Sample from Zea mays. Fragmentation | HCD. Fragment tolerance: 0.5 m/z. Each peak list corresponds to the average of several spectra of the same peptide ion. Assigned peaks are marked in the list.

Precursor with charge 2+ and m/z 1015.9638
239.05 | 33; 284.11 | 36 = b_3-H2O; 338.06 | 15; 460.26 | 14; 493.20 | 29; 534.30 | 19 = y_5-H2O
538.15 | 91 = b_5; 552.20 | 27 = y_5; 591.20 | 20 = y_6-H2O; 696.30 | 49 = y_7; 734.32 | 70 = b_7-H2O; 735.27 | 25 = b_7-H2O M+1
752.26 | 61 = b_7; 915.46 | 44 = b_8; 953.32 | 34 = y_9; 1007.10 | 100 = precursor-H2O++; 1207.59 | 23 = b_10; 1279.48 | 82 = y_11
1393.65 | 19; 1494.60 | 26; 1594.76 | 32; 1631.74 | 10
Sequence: VSDVHTIYYEQSGNPQGH
Assignment confidence: 90%
Also possible: -
Formula: C88H127N25O31; Matched intensity: 79%; Stretches of unproven order: V1-H5, T6-I7, S12-G13, N14-H18